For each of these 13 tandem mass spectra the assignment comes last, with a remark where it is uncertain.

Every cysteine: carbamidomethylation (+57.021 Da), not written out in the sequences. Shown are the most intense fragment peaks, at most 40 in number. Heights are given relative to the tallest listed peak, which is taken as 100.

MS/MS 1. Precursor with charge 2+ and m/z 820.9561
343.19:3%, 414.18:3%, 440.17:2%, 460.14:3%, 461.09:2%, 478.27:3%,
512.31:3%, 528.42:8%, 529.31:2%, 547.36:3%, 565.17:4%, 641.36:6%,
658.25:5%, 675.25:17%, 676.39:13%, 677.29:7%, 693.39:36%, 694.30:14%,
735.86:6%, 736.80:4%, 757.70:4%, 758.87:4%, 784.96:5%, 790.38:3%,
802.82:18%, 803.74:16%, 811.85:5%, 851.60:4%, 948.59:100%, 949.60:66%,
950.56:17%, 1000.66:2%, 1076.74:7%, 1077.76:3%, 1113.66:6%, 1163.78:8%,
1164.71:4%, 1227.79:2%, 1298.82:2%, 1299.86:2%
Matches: {"VYSQSQPPLINAPVK": "99%"}
Modified residues: none | Matched intensity: 74% | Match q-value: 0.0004
Fragment assignments: 343.19 [y3] | 414.18 [y4] | 528.42 [y5] | 641.36 [y6] | 851.60 [y8] | 948.59 [y9] | 1076.74 [y10] | 1163.78 [y11] | 478.27 [b4] | 565.17 [b5] | 693.39 [b6] | 790.38 [b7] | 1000.66 [b9] | 1113.66 [b10] | 1227.79 [b11] | 1298.82 [b12] | 460.14 [b4-H2O] | 547.36 [b5-H2O] | 675.25 [b6-H2O] | 529.31 [y5 M+1] | 694.30 [b6 M+1] | 949.60 [y9 M+1] | 1077.76 [y10 M+1] | 1164.71 [y11 M+1] | 1299.86 [b12 M+1]

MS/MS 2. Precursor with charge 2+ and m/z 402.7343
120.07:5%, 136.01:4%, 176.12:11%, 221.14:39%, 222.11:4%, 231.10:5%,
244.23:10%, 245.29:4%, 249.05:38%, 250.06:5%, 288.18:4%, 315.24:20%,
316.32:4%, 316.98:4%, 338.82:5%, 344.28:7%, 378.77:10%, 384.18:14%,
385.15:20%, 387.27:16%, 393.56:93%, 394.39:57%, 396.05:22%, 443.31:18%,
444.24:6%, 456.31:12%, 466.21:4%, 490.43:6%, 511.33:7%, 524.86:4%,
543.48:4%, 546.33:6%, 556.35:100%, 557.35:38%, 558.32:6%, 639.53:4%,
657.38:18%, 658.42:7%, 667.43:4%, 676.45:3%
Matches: {"FTIQAPK": "99%"}
Modified residues: none | Matched intensity: 63% | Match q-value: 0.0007
Fragment assignments: 244.23 [y2] | 315.24 [y3] | 443.31 [y4] | 556.35 [y5] | 657.38 [y6] | 249.05 [b2] | 490.43 [b4] | 658.42 [b6] | 231.10 [b2-H2O] | 344.28 [b3-H2O] | 221.14 [a2] | 393.56 [precursor-H2O²⁺] | 444.24 [y4 M+1] | 557.35 [y5 M+1]

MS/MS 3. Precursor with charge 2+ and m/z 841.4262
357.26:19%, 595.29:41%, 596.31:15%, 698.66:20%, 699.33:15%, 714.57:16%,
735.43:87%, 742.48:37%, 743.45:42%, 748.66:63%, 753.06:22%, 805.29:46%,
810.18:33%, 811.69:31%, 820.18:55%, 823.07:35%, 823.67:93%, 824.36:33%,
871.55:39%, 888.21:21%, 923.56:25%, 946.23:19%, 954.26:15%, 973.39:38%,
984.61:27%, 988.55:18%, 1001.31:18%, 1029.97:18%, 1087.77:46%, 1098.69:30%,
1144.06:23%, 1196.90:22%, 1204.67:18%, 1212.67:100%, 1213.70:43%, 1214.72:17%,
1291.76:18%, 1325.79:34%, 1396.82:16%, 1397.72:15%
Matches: {"SVVAINNLEFGFEDK": "99%"}
Modified residues: none | Matched intensity: 48% | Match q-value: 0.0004
Fragment assignments: 595.29 [y5] | 742.48 [y6] | 871.55 [y7] | 984.61 [y8] | 1098.69 [y9] | 1212.67 [y10] | 1325.79 [y11] | 1396.82 [y12] | 699.33 [y12²⁺] | 748.66 [y13²⁺] | 357.26 [b4] | 698.66 [b7] | 811.69 [b8] | 1087.77 [b10] | 1291.76 [b12] | 923.56 [b9-NH3] | 596.31 [y5 M+1] | 1213.70 [y10 M+1] | 1397.72 [y12 M+1]

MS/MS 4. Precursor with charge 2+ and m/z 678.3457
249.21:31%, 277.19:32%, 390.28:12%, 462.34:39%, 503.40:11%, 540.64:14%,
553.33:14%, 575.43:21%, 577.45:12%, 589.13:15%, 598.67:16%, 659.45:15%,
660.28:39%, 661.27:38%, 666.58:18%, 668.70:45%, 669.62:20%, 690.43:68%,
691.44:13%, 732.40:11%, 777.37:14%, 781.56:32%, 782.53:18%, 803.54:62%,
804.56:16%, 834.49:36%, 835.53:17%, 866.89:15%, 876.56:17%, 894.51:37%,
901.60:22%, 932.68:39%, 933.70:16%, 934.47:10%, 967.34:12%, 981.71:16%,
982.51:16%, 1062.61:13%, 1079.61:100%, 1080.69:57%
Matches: {"YLFELDLSNNK": "99%"}
Modified residues: none | Matched intensity: 64% | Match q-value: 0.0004
Fragment assignments: 462.34 [y4] | 575.43 [y5] | 690.43 [y6] | 803.54 [y7] | 932.68 [y8] | 1079.61 [y9] | 540.64 [y9²⁺] | 277.19 [b2] | 553.33 [b4] | 666.58 [b5] | 781.56 [b6] | 894.51 [b7] | 981.71 [b8] | 1062.61 [y9-NH3] | 876.56 [b7-H2O] | 249.21 [a2] | 691.44 [y6 M+1] | 782.53 [b6 M+1] | 804.56 [y7 M+1] | 933.70 [y8 M+1] | 1080.69 [y9 M+1]

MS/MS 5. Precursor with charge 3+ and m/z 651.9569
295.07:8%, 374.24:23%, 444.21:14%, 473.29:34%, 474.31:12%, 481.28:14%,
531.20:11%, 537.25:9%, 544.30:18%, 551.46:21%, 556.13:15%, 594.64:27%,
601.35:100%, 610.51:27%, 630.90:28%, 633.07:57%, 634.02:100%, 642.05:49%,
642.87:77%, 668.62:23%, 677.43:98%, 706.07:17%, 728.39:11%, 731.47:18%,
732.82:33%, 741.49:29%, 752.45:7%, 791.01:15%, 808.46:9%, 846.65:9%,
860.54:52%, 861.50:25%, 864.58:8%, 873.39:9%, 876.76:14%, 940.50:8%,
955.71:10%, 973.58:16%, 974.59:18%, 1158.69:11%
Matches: {"GGSATVACYWDPQASPMR": "60%"}
Fragment assignments: 706.07 [y11²⁺] | 741.49 [y12²⁺] | 791.01 [y13²⁺] | 876.76 [y15²⁺] | 374.24 [b5] | 473.29 [b6] | 633.07 [b12²⁺] | 732.82 [b14²⁺] | 544.30 [b7 or y9²⁺] | 474.31 [b6 M+1]

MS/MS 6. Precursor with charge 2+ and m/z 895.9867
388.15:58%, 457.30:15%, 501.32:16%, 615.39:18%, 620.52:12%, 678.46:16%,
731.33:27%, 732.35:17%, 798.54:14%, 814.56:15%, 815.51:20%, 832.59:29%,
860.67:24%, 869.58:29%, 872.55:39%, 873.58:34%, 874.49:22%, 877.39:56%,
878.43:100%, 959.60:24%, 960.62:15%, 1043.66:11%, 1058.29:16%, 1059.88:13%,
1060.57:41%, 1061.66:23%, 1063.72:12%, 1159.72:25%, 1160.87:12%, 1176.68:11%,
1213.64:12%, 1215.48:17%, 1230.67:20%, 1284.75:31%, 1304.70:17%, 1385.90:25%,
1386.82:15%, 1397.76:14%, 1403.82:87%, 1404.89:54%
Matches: {"GLTAFAAVTSGSLNLPSGK": "99%"}
Modified residues: none | Matched intensity: 58% | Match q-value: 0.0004
Fragment assignments: 388.15 [y4] | 501.32 [y5] | 615.39 [y6] | 815.51 [y8] | 872.55 [y9] | 959.60 [y10] | 1060.57 [y11] | 1159.72 [y12] | 1230.67 [y13] | 731.33 [b8] | 832.59 [b9] | 1063.72 [b12] | 1176.68 [b13] | 1403.82 [b15] | 798.54 [y8-NH3] | 1043.66 [y11-NH3] | 1213.64 [y13-NH3] | 1284.75 [y14-NH3] | 814.56 [b9-H2O] | 960.62 [y10 M+1] | 1061.66 [y11 M+1] | 1160.87 [y12 M+1] | 1404.89 [b15 M+1]

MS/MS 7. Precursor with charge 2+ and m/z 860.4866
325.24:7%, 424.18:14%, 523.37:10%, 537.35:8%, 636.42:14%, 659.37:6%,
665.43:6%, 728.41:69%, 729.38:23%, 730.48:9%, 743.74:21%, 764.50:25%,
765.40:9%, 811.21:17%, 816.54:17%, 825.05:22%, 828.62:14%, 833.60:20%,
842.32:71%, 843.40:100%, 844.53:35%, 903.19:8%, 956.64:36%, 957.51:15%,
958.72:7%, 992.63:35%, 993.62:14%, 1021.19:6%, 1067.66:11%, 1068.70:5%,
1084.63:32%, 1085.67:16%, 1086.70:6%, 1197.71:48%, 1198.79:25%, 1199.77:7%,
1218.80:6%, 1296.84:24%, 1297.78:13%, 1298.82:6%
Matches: {"VPNIVLQLDPEDVIR": "99%"}
Modified residues: none | Matched intensity: 71% | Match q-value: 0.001
Fragment assignments: 728.41 [y6] | 843.40 [y7] | 956.64 [y8] | 1084.63 [y9] | 1197.71 [y10] | 1296.84 [y11] | 811.21 [y14²⁺] | 424.18 [b4] | 523.37 [b5] | 636.42 [b6] | 764.50 [b7] | 992.63 [b9] | 1218.80 [b11] | 1067.66 [y9-NH3] | 729.38 [y6 M+1] | 765.40 [b7 M+1] | 844.53 [y7 M+1] | 957.51 [y8 M+1] | 993.62 [b9 M+1] | 1068.70 [y9-NH3 M+1] | 1085.67 [y9 M+1] | 1198.79 [y10 M+1] | 1297.78 [y11 M+1]

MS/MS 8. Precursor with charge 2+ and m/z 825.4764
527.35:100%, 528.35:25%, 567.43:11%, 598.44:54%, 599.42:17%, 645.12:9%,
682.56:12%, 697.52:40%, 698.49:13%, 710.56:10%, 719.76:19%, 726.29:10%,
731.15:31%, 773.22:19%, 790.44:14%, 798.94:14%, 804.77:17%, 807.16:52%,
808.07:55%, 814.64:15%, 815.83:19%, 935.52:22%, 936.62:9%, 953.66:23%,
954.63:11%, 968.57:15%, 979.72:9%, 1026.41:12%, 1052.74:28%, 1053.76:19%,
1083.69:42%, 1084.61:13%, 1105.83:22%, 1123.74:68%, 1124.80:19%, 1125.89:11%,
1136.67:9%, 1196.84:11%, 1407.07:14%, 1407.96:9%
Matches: {"LVIQIDGTIVAPGEPK": "99%"}
Modified residues: none | Matched intensity: 61% | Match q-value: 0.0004
Fragment assignments: 527.35 [y5] | 598.44 [y6] | 697.52 [y7] | 968.57 [y10] | 1083.69 [y11] | 1196.84 [y12] | 719.76 [y14²⁺] | 567.43 [b5] | 682.56 [b6] | 953.66 [b9] | 1052.74 [b10] | 1123.74 [b11] | 1105.83 [b11-H2O] | 528.35 [y5 M+1] | 599.42 [y6 M+1] | 698.49 [y7 M+1] | 954.63 [b9 M+1] | 1053.76 [b10 M+1] | 1084.61 [y11 M+1] | 1124.80 [b11 M+1]

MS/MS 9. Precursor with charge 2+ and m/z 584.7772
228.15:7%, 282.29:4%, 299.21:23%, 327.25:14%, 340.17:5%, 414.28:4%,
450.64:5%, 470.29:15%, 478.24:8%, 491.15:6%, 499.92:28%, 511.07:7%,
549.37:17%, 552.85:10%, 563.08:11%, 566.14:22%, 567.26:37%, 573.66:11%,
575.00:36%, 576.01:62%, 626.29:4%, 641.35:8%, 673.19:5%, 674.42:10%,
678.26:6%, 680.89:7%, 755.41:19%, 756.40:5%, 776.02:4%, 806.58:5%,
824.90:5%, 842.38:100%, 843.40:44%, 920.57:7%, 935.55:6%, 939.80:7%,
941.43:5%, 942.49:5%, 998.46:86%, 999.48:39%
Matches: {"AVGVSNYDESK": "99%"}
Modified residues: none | Matched intensity: 68% | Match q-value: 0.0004
Fragment assignments: 478.24 [y4] | 641.35 [y5] | 755.41 [y6] | 842.38 [y7] | 941.43 [y8] | 998.46 [y9] | 499.92 [y9²⁺] | 549.37 [y10²⁺] | 228.15 [b3] | 327.25 [b4] | 414.28 [b5] | 935.55 [b9] | 674.42 [b7-NH3] | 299.21 [a4] | 576.01 [precursor-H2O²⁺] | 756.40 [y6 M+1] | 843.40 [y7 M+1] | 999.48 [y9 M+1]

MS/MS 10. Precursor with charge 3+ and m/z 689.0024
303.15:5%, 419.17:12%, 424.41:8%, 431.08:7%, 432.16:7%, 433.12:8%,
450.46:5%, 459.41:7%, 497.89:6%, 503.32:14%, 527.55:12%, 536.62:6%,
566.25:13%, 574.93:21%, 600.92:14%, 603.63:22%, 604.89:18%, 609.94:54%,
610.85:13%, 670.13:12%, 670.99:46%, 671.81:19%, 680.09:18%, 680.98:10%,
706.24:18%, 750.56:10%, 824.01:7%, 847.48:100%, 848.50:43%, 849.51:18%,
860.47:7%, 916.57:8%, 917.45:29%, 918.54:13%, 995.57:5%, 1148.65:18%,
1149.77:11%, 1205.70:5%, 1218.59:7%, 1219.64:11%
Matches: {"RSSGGM(+15.99)GGPGGPGFPLAFGQSK": "90%"}
Modified residues: oxidation on M6 | Matched intensity: 68% | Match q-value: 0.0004
Fragment assignments: 419.17 [y4] | 566.25 [y5] | 847.48 [y8] | 424.41 [y8²⁺] | 497.89 [y9²⁺] | 1148.65 [y11] | 574.93 [y11²⁺] | 1205.70 [y12] | 603.63 [y12²⁺] | 706.24 [b8] | 860.47 [b10] | 431.08 [b10²⁺] | 917.45 [b11] | 459.41 [b11²⁺] | 536.62 [b13²⁺] | 1218.59 [b14] | 609.94 [b14²⁺] | 824.01 [b18²⁺] | 916.57 [b20²⁺] | 600.92 [b14-H2O²⁺] | 303.15 [a3] | 750.56 [y7 or b17²⁺] | 848.50 [y8 M+1] | 918.54 [b11 M+1] | 1149.77 [y11 M+1]

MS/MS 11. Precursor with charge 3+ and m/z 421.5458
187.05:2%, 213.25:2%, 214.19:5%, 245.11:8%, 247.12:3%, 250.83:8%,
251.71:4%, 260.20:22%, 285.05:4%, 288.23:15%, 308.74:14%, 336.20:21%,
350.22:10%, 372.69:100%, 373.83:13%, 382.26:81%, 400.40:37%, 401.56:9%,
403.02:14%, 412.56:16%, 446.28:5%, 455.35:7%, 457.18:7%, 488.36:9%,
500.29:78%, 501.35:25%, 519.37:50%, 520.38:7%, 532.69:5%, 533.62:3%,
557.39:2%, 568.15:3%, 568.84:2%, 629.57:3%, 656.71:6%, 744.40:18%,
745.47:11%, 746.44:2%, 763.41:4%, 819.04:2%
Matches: {"KGSVM(+15.99)PM(+15.99)PDIR": "99%"}
Modified residues: oxidation on M5 and oxidation on M7 | Matched intensity: 73% | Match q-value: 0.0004
Fragment assignments: 288.23 [y2] | 403.02 [y3] | 500.29 [y4] | 250.83 [y4²⁺] | 744.40 [y6] | 372.69 [y6²⁺] | 446.28 [y7²⁺] | 519.37 [b5] | 260.20 [b5²⁺] | 308.74 [b6²⁺] | 763.41 [b7] | 382.26 [b7²⁺] | 488.36 [b9²⁺] | 245.11 [a3] | 501.35 [y4 M+1] | 520.38 [b5 M+1] | 745.47 [y6 M+1]

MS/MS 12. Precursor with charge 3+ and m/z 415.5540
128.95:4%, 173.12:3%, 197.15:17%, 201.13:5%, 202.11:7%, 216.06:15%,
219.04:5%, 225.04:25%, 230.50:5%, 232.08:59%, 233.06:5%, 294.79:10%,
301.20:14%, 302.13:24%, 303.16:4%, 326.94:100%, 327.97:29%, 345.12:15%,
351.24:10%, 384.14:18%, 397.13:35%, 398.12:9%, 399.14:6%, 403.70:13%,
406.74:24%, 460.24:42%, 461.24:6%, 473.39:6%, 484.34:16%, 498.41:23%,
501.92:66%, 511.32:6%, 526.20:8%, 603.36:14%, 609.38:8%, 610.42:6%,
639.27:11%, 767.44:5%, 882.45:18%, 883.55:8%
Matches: {"ELGDELKDIGR": "99%"}
Modified residues: none | Matched intensity: 60% | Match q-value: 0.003
Fragment assignments: 232.08 [y2] | 345.12 [y3] | 173.12 [y3²⁺] | 460.24 [y4] | 230.50 [y4²⁺] | 294.79 [y5²⁺] | 197.15 [y5³⁺] | 351.24 [y6²⁺] | 473.39 [y8²⁺] | 501.92 [y9²⁺] | 406.74 [y7-H2O²⁺] | 225.04 [b2-H2O] | 397.13 [b4-H2O] | 526.20 [b5-H2O] | 639.27 [b6-H2O] | 767.44 [b7-H2O] | 384.14 [b7-H2O²⁺] | 882.45 [b8-H2O] | 498.41 [b9-H2O²⁺] | 398.12 [b4-H2O M+1] | 461.24 [y4 M+1] | 883.55 [b8-H2O M+1]

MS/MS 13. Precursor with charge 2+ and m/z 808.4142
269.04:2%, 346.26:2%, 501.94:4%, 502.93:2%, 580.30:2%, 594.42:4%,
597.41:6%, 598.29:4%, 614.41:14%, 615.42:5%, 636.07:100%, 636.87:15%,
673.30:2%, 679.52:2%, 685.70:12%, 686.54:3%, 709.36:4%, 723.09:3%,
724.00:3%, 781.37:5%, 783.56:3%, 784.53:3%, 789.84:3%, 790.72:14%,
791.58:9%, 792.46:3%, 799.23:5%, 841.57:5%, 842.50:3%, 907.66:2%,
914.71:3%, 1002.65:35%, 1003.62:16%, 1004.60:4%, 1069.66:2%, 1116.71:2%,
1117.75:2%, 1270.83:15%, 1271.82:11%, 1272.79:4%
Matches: {"VFVPGNPPVDYQGAR": "90%"}
Modified residues: none | Matched intensity: 72% | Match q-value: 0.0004
Fragment assignments: 594.42 [y5] | 709.36 [y6] | 1002.65 [y9] | 501.94 [y9²⁺] | 1270.83 [y12] | 636.07 [y12²⁺] | 685.70 [y13²⁺] | 346.26 [b3] | 614.41 [b6] | 907.66 [b9] | 597.41 [b6-NH3] | 790.72 [b8-H2O or y7-H2O] | 615.42 [b6 M+1] | 1003.62 [y9 M+1] | 1271.82 [y12 M+1]

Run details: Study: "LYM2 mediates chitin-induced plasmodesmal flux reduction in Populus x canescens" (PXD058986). Taxon: Populus tremula x Populus alba. Leaf extract chitin magnetic-bead pull-down, SDS-PAGE, excised gel region in-gel trypsin digest, C18 stage tip; nanoLC on Acclaim PepMap RSLC, Orbitrap Velos Pro, data-dependent top15 CID in ion trap (MaxQuant peak lists). Protease for the digest: trypsin. For these measurements the instrument was LTQ Orbitrap Velos. Expect fragment mass errors of up to 0.5 m/z.